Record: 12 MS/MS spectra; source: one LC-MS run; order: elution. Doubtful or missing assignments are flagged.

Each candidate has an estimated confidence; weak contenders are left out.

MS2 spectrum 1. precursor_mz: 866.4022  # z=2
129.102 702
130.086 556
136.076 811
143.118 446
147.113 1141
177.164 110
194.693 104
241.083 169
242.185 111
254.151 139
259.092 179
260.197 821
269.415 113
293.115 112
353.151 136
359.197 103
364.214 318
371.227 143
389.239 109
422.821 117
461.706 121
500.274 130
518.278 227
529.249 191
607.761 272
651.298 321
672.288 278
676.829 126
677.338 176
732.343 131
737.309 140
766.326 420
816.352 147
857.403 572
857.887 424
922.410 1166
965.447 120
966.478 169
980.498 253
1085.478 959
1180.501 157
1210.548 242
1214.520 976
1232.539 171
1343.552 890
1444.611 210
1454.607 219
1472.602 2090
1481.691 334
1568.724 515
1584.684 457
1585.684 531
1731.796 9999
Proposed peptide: YSEKEDK(ac)YEEEIK
Confidence: strong, 85%
PTMs: acetylation on K7 | Intensity explained: 87% | Backbone bonds with an ion: 10 of 12 | Observed mass: 1730.790 Da
What each peak is:
- 147.113: y1
- 260.197: y2
- 389.239: y3
- 518.278: y4
- 980.498: y7
- 676.829: y10 2+
- 1481.691: y11
- 1568.724: y12
- 922.410: b7
- 461.706: b7 2+
- 1085.478: b8
- 1214.520: b9
- 607.761: b9 2+
- 1343.552: b10
- 672.288: b10 2+
- 1472.602: b11
- 1585.684: b12
- 129.102: y1-H2O
- 130.086: y1-NH3
- 242.185: y2-H2O
- 371.227: y3-H2O
- 500.274: y4-H2O
- 732.343: y11-H2O 2+
- 1454.607: b11-H2O
- 1444.611: a11
- 857.403: parent-H2O 2+
- 857.887: parent-NH3 2+
- 1731.796: parent
- 241.083: int. EE-H2O
- 259.092: int. EE
- 293.115: int. YE
- 136.076: immonium Y
- 143.118: immonium K(ac)

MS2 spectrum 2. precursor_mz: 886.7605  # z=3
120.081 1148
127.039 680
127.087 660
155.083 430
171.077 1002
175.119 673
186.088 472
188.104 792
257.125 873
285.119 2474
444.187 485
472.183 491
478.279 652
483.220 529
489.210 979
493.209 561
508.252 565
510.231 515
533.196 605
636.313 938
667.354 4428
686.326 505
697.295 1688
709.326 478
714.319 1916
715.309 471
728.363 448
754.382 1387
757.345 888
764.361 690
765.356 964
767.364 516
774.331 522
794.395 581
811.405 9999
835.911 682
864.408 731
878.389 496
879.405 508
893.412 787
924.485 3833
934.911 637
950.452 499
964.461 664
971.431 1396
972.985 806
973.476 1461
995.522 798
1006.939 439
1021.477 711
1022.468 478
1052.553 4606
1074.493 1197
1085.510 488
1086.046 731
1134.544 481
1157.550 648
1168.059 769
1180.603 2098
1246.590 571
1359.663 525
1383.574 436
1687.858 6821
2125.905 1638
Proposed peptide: GFP(ox)GNPGAP(ox)GSPGPAGQQGAIGSP(ox)GPAGPR
Confidence: very weak, 35%
Observed mass: 2657.260 Da
What each peak is:
- 175.119: y1
- 667.354: y7
- 754.382: y8
- 811.405: y9
- 924.485: y10
- 995.522: y11
- 1052.553: y12
- 1180.603: y13
- 1687.858: y19
- 972.985: y22 2+
- 489.210: b5
- 714.319: b8
- 971.431: b11
- 794.395: y9-NH3
- 835.911: y19-NH3 2+
- 964.461: y22-NH3 2+
- 472.183: b5-NH3
- 697.295: b8-NH3
- 686.326: a8
- 127.087: int. PG-CO
- 155.083: int. PG
- 171.077: int. P(ox)G
- 186.088: int. GQ
- 257.125: int. QQ
- 285.119: int. P(ox)GN
- 483.220: int. PGAP(ox)GS
- 508.252: int. PGPAGQ
- 510.231: int. P(ox)GNPGA
- 120.081: immonium F

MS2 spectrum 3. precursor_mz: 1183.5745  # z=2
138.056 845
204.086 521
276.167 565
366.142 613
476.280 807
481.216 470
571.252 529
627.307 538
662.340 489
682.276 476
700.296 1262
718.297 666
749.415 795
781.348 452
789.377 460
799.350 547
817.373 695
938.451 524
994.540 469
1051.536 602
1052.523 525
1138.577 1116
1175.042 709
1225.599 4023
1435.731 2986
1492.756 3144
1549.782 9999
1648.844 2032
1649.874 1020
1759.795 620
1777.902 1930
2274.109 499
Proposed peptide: ASASGSGAQ(deam)VGGPISSGSSASSVTVTR
Confidence: strong, 90%
PTMs: deamidation on Q9 | Intensity explained: 80% | Backbone bonds with an ion: 11 of 26 | Observed mass: 2365.134 Da
What each peak is:
- 276.167: y2
- 476.280: y4
- 749.415: y7
- 1051.536: y11
- 1138.577: y12
- 1225.599: y13
- 1435.731: y15
- 1492.756: y16
- 1549.782: y17
- 1648.844: y18
- 1777.902: y19
- 718.297: b9
- 817.373: b10
- 571.252: b8-H2O
- 700.296: b9-H2O
- 799.350: b10-H2O
- 789.377: a10
- 1175.042: parent-NH3 2+

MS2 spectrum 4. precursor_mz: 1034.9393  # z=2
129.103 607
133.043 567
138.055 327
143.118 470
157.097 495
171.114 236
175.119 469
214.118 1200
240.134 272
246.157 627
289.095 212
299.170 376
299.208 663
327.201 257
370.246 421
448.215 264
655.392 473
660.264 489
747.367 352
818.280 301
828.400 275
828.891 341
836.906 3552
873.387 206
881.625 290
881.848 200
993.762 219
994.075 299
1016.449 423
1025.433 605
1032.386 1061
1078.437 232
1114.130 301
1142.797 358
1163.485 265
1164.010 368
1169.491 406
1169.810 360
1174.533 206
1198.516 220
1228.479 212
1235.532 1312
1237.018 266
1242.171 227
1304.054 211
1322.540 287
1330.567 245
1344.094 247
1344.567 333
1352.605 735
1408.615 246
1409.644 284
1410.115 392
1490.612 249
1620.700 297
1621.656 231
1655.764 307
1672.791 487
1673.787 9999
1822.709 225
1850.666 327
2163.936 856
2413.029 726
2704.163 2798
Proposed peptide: GDRSEDFGVN(deam)EDLADSDAR
Confidence: weak, 60%
Observed mass: 2067.864 Da
What each peak is:
- 175.119: y1
- 246.157: y2
- 448.215: y4
- 747.367: y7
- 1409.644: y13
- 660.264: b6
- 1078.437: b10
- 1621.656: b15

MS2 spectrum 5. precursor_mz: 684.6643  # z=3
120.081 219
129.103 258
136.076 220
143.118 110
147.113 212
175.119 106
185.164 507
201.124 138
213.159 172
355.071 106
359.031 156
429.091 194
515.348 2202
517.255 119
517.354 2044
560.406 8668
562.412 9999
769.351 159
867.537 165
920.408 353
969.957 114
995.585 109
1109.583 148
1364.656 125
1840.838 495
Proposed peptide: IVSSSDVGHDEYSTQ(deam)SLVK
Confidence: weak, 45%
Observed mass: 2050.971 Da
What each peak is:
- 147.113: y1
- 1364.656: y12
- 920.408: y17 2+
- 969.957: y18 2+
- 213.159: b2
- 129.103: y1-H2O
- 185.164: a2
- 136.076: immonium Y

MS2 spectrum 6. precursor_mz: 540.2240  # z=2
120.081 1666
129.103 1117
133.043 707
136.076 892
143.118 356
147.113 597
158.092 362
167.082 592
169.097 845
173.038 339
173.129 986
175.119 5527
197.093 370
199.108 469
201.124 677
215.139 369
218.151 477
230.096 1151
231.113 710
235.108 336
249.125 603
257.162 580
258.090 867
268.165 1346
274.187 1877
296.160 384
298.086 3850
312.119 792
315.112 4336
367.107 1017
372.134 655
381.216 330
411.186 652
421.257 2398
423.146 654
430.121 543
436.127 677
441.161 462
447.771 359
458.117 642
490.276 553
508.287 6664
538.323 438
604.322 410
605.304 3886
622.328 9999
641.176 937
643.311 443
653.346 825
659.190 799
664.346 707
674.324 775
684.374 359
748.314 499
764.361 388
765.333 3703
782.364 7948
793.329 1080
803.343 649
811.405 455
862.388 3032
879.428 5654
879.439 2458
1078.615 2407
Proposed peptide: C(pyrocam)GPC(cam)NSFVR
Confidence: moderate, 75%
Observed mass: 1078.433 Da
What each peak is:
- 175.119: y1
- 274.187: y2
- 421.257: y3
- 508.287: y4
- 622.328: y5
- 782.364: y6
- 298.086: b3
- 458.117: b4
- 659.190: b6
- 158.092: y1-NH3
- 257.162: y2-NH3
- 490.276: y4-H2O
- 604.322: y5-H2O
- 605.304: y5-NH3
- 764.361: y6-H2O
- 765.333: y6-NH3
- 862.388: y7-NH3
- 641.176: b6-H2O
- 173.038: a2
- 430.121: a4
- 230.096: int. PC(cam)-CO
- 235.108: int. SF
- 258.090: int. PC(cam)
- 315.112: int. GPC(cam)
- 372.134: int. PC(cam)N
- 120.081: immonium F
- 133.043: immonium C(cam)

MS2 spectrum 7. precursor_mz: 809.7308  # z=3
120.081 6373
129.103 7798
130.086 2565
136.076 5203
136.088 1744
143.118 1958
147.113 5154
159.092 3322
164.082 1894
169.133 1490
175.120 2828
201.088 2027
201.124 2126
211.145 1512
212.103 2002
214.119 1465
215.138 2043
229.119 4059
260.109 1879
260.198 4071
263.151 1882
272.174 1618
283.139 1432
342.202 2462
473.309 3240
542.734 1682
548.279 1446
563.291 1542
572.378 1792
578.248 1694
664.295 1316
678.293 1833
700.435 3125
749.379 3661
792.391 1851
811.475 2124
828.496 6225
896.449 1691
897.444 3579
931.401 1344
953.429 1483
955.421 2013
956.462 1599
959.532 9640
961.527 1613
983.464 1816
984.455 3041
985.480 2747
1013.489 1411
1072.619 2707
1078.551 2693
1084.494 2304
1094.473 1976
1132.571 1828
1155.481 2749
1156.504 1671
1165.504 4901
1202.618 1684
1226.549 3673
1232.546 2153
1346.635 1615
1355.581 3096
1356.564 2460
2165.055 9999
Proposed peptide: KNPGVGN(deam)GDDEAAELMQQVNVLK
Confidence: moderate, 80%
Next best: KN(deam)PGVGNGDDEAAELMQQVNVLK [very weak, 15%]
The fragments leave the site open.
Observed mass: 2426.171 Da
What each peak is (best match):
- 147.113: y1
- 260.198: y2
- 473.309: y4
- 572.378: y5
- 700.435: y6
- 828.496: y7
- 959.532: y8
- 1072.619: y9
- 955.421: b10
- 542.734: b11 2+
- 1155.481: b12
- 578.248: b12 2+
- 1226.549: b13
- 1355.581: b14
- 678.293: b14 2+
- 1084.494: b21 2+
- 129.103: y1-H2O
- 130.086: y1-NH3
- 342.202: y6-NH3 2+
- 811.475: y7-NH3
- 214.119: int. GVG

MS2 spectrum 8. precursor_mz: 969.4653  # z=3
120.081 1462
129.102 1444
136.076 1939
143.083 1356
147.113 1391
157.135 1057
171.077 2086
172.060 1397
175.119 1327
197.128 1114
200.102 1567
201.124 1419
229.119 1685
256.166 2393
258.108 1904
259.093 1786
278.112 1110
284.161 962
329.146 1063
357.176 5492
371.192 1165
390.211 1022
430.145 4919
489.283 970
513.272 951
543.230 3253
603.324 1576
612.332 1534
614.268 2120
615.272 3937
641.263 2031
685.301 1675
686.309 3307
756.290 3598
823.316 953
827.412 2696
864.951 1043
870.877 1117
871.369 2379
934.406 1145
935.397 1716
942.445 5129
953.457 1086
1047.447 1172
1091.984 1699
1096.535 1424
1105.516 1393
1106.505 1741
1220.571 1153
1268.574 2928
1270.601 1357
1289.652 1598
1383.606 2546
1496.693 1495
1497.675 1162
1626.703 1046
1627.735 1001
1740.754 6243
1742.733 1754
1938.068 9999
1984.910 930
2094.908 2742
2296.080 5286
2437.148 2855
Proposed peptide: VEQIAAIAQELN(deam)ELDYYDSHNVNTR
Confidence: weak, 40%
Observed mass: 2905.374 Da
What each peak is:
- 175.119: y1
- 390.211: y3
- 489.283: y4
- 603.324: y5
- 827.412: y7
- 942.445: y8
- 1105.516: y9
- 1268.574: y10
- 1383.606: y11
- 1496.693: y12
- 1740.754: y14
- 870.877: y14 2+
- 2437.148: y21
- 229.119: b2
- 357.176: b3
- 612.332: b6
- 1047.447: y17-NH3 2+
- 201.124: a2
- 256.166: int. IAA
- 329.146: int. AQE
- 371.192: int. EQI
- 136.076: immonium Y

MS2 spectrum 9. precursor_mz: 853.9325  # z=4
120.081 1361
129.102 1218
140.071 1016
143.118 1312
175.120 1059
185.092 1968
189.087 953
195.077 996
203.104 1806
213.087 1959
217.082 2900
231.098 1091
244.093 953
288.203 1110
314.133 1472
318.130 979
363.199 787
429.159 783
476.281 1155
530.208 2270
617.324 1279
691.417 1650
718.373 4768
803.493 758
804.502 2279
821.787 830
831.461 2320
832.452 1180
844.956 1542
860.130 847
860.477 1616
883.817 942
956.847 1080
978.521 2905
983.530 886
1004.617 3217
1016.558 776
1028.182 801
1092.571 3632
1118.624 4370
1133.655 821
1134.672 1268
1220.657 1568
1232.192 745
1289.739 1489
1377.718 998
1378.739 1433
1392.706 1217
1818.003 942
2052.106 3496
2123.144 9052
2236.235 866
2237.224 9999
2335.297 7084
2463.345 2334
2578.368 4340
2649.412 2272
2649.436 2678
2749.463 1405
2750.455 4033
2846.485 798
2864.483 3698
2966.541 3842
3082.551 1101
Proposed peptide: ETTDTDTADQVIASFK(me)VLAGDKNFITAEELR
Confidence: moderate, 80%
Observed mass: 3411.701 Da
What each peak is:
- 175.120: y1
- 288.203: y2
- 617.324: y5
- 718.373: y6
- 831.461: y7
- 978.521: y8
- 1092.571: y9
- 1220.657: y10
- 1392.706: y12
- 1818.003: y16
- 2052.106: y18
- 2123.144: y19
- 2236.235: y20
- 1118.624: y20 2+
- 2335.297: y21
- 2463.345: y22
- 1232.192: y22 2+
- 821.787: y22 3+
- 2578.368: y23
- 860.130: y23 3+
- 2649.436: y24
- 883.817: y24 3+
- 2750.455: y25
- 2966.541: y27
- 231.098: b2
- 213.087: b2-H2O
- 314.133: b3-H2O
- 429.159: b4-H2O
- 530.208: b5-H2O
- 203.104: a2
- 189.087: int. TD-CO
- 217.082: int. TD
- 244.093: int. DQ
- 318.130: int. TTD
- 120.081: immonium F

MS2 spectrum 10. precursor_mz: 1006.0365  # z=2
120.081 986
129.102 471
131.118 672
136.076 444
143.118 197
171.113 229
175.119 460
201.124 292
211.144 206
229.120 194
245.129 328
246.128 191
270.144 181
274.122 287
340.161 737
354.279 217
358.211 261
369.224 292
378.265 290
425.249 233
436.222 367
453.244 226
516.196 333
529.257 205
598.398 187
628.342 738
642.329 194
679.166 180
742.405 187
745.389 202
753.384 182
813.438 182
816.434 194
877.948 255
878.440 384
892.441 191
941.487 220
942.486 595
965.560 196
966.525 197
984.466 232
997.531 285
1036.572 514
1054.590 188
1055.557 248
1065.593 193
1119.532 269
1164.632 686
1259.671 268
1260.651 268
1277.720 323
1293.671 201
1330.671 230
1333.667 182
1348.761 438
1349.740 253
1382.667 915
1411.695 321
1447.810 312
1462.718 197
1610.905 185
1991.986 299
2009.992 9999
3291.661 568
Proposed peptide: TPAMYVAIQAVLSLYASGR
Confidence: strong, 90%
PTMs: none | Intensity explained: 15% | Backbone bonds with an ion: 10 of 18 | Observed mass: 2010.058 Da
What each peak is:
- 175.119: y1
- 753.384: y7
- 965.560: y9
- 1036.572: y10
- 1164.632: y11
- 1277.720: y12
- 1348.761: y13
- 1447.810: y14
- 1610.905: y15
- 270.144: b3
- 171.113: a2
- 997.531: parent-NH3 2+
- 136.076: immonium Y

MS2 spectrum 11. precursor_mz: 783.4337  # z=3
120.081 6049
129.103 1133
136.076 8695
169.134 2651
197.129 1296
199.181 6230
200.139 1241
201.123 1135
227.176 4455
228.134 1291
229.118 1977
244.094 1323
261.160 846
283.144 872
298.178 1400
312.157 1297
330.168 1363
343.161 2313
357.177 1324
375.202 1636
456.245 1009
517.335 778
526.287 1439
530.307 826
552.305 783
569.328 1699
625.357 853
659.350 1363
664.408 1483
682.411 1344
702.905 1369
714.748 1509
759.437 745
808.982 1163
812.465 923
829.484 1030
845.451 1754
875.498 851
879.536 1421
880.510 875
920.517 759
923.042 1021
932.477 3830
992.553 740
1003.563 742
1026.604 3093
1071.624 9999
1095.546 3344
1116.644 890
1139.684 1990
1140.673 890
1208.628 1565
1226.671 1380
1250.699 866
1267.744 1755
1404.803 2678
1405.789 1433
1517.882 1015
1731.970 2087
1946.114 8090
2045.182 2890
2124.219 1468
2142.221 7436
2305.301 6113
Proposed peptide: LN(deam)TIPLFVQLLYSSVENIQR
Confidence: strong, 85%
PTMs: deamidation on N2 | Intensity explained: 29% | Backbone bonds with an ion: 8 of 19 | Observed mass: 2347.279 Da
What each peak is:
- 530.307: y4
- 659.350: y5
- 845.451: y7
- 932.477: y8
- 1095.546: y9
- 1208.628: y10
- 229.118: b2
- 330.168: b3
- 1140.673: b10
- 312.157: b3-H2O
- 201.123: a2
- 343.161: int. VEN
- 357.177: int. ENI
- 375.202: int. FVQ
- 456.245: int. VENI
- 120.081: immonium F
- 136.076: immonium Y

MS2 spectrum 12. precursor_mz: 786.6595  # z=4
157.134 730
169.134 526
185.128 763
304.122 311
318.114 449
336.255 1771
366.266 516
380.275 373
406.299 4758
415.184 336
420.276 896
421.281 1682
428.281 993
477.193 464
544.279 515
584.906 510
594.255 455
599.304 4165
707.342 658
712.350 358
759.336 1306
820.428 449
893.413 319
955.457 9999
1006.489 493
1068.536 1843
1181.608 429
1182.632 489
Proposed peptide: ALIDMYIEGIADLGEMILLLPVC(cam)PPEEK isolated at M+1
Confidence: strong, 90%
PTMs: carbamidomethylation on C23 | Intensity explained: 61% | Backbone bonds with an ion: 10 of 27 | Observed mass: 3142.609 Da (M+1 peak)
What each peak is:
- 599.304: y5
- 759.336: y6
- 955.457: y8
- 1068.536: y9
- 1181.608: y10
- 185.128: b2
- 544.279: b5
- 707.342: b6
- 820.428: b7
- 1006.489: b9
- 157.134: a2
- 318.114: int. GEM
- 415.184: int. DLGE

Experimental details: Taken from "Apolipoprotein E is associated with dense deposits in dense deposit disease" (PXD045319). The material is from Homo sapiens. Experimental condition: material: laser-microdissected glomeruli (FFPE kidney biopsy). The peptides come from proteins digested with trypsin.